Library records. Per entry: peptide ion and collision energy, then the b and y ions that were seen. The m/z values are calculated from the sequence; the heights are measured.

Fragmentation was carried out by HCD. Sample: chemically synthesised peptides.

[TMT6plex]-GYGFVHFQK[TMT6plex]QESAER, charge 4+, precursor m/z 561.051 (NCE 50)
175.119	380	y1
287.192	260	b1
304.162	30	y2
375.199	40	y3
445.740	20	b6^2
450.255	350	b2
462.231	150	y4
507.276	999	b3
508.291	240	b9^3
538.799	20	y7^2
591.273	50	y5
602.828	20	y8^2
654.345	759	b4
676.362	40	y9^2
719.332	50	y6
753.413	210	b5
890.472	30	b6

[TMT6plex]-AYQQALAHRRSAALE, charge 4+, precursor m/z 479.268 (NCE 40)
148.060	260	y1
261.145	70	y2
301.207	999	b1
332.182	20	y3
464.271	729	b2
470.260	60	y8^2
504.618	20	b11^3
505.778	110	y9^2
528.297	50	b12^3
551.976	40	b13^3
562.320	280	y10^2
592.329	340	b3
597.839	450	y11^2
646.352	30	y6
661.868	180	y12^2
720.388	40	b4
791.425	20	b5
802.453	10	y7

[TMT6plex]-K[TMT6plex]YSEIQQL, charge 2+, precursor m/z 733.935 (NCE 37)
132.102	40	y1
260.160	60	y2
388.219	20	y3
483.787	999	b4^2
540.329	390	b5^2
587.428	110	b1
604.358	759	b6^2
668.387	230	b7^2
750.491	40	b2
837.523	40	b3
966.566	260	b4
1079.650	110	b5
1207.709	80	b6

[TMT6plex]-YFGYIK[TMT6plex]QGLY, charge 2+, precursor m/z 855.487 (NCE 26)
393.234	300	b1
480.245	20	y4
540.302	200	b2
597.323	80	b3
615.868	250	b6^2
659.374	20	y9^2
679.897	310	b7^2
708.408	240	b8^2
760.387	140	b4
764.950	999	b9^2
837.503	270	y5
873.471	190	b5
950.587	100	y6
1113.651	50	y7
1170.672	210	y8
1230.729	30	b6
1317.740	290	y9

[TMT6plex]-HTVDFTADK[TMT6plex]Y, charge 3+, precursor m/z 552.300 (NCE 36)
182.081	70	y1
184.118	30	b1^2
234.642	130	b2^2
284.176	40	b3^2
341.690	709	b4^2
367.229	320	b1
415.224	40	b5^2
465.748	20	b6^2
468.277	400	b2
539.339	669	y2
567.345	230	b3
654.366	539	y3
682.372	999	b4
725.403	529	y4
826.451	230	y5
829.441	130	b5
930.488	20	b6
973.519	40	y6
1088.546	50	y7

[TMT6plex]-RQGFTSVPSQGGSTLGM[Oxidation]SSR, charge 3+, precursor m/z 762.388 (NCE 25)
175.119	60	y1
262.151	20	y2
349.183	30	y3
359.714	10	b4^2
384.189	10	y7^2
386.271	20	b1
410.237	40	b5^2
453.753	150	b6^2
496.218	20	y4
503.288	999	b7^2
548.756	70	y11^2
551.814	120	b8^2
553.240	120	y5
592.272	20	y12^2
595.330	150	b9^2
640.799	989	y13^2
659.359	360	b10^2
666.324	70	y6
687.870	140	b11^2
690.333	50	y14^2
716.381	90	b12^2
718.420	10	b4
733.849	10	y15^2
759.897	100	b13^2
767.372	70	y7
810.421	110	b14^2
854.404	50	y8
866.963	130	b15^2
895.473	30	b16^2
906.500	60	b6
911.425	90	y9
968.447	290	y10
968.991	40	b17^2
1005.568	639	b7
1056.023	40	b19^2
1096.505	80	y11
1183.537	100	y12
1189.653	50	b9
1280.590	470	y13

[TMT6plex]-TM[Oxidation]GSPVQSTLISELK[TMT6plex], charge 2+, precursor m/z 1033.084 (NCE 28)
376.276	999	y1
489.360	666	y2
622.307	666	b4
705.434	666	y4

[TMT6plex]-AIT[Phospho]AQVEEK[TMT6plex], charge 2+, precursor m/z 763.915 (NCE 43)
301.207	999	b1
376.276	370	y1
414.291	310	b2
505.318	240	y2
634.361	230	y3
733.429	140	y4
861.488	50	y5
932.525	90	y6

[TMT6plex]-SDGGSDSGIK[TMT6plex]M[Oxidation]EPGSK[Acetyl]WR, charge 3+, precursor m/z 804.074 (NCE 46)
175.119	829	y1
317.202	250	b1
361.198	160	y2
432.229	839	b2
489.251	120	b3
531.304	150	y3
546.272	190	b4
618.336	60	y4
633.304	100	b5
675.357	60	y5
681.867	80	b10^2
748.331	589	b6
755.385	190	b11^2
772.410	999	y6
835.363	140	b7
892.385	330	b8
901.453	100	y7
1005.469	150	b9

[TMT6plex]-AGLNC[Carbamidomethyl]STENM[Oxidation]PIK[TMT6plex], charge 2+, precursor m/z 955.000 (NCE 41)
301.207	430	b1
358.229	639	b2
376.276	999	y1
471.313	400	b3
489.360	100	y2
585.356	440	b4
586.413	759	y3
733.448	10	y4
745.386	210	b5
832.418	190	b6
933.466	150	b7
1062.509	250	b8
1176.552	330	b9

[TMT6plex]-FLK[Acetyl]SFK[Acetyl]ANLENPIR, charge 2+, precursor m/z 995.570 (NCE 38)
175.119	390	y1
288.203	20	y2
377.239	999	b1
385.256	330	y3
490.323	490	b2
499.299	509	y4
568.339	40	b7^2
625.361	10	b8^2
628.341	70	y5
660.428	450	b3
681.903	90	b9^2
741.425	70	y6
747.460	210	b4
855.468	100	y7
894.529	110	b5
926.505	150	y8
1064.634	180	b6
1096.611	130	y9
1135.671	110	b7
1243.679	150	y10
1249.714	110	b8
1330.711	360	y11
1362.798	50	b9
1491.841	50	b10
1500.817	170	y12
1605.884	30	b11
1613.901	110	y13

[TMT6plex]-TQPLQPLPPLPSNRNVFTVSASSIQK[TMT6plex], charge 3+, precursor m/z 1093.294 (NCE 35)
331.218	263	b1
376.276	473	y1
459.276	736	b2
504.334	210	y2
617.418	53	y3
669.413	315	b4
704.450	53	y4
791.482	105	y5
797.472	946	b5
862.520	105	y6
894.525	53	b6
949.552	210	y7
982.542	210	y16^2
1007.609	526	b7
1048.620	53	y8
1065.107	105	b17^2
1087.610	579	y18^2
1136.137	999	y19^2
1149.668	105	y9
1192.679	105	y20^2
1241.205	789	y21^2
1296.736	210	y10
1305.234	105	y22^2
1314.798	53	b10
1361.776	53	y23^2
1410.303	315	y24^2